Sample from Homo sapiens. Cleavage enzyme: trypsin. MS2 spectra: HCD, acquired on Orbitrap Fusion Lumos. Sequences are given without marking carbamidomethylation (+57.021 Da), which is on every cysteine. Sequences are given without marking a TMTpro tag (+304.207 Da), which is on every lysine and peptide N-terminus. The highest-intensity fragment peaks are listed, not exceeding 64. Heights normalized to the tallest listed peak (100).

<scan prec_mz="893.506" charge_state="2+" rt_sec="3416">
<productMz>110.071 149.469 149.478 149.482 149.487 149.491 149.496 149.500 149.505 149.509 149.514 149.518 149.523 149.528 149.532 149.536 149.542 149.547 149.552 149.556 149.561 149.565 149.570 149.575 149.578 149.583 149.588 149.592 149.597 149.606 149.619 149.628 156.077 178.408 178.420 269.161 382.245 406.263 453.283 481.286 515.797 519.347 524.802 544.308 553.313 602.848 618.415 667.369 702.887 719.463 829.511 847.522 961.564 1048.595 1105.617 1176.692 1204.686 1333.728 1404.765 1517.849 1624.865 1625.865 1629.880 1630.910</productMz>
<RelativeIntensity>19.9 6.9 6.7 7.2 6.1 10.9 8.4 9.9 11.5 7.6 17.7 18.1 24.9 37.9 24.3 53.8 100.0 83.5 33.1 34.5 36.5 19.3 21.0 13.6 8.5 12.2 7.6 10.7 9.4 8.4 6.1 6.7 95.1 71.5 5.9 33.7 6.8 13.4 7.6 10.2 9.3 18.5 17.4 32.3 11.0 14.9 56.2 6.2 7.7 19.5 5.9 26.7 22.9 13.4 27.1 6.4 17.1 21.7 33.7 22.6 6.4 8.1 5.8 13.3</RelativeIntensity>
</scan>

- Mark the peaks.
  m/z 156.08: y1 +H
m/z 269.16: y2 +I
m/z 382.25: y3 +L
m/z 453.28: y4 +A
m/z 406.26: b1 +T
m/z 519.35: b2 +L
m/z 618.42: b3 +V
m/z 719.46: b4 +T
m/z 847.52: b5 +Q
m/z 961.56: b6 +N
m/z 1048.60: b7 +S
m/z 1105.62: b8 +G
m/z 1204.69: b9 +V
m/z 1333.73: b10 +E
m/z 1404.77: b11 +A
m/z 1517.85: b12 +L
m/z 829.51: b5-H2O
m/z 1176.69: a9
m/z 110.07: imm H

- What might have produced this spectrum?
  #1 TLVTQNSGVEALIH - secure, 99%

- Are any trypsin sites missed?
  None present.

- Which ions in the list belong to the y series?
  y1, y2, y3 and y4.

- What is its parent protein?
  Junction plakoglobin (JUP, P14923), residues 427 to 440.

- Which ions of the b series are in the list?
  b1, b2, b3, b4, b5, b6, b7, b8, b9, b10, b11 and b12.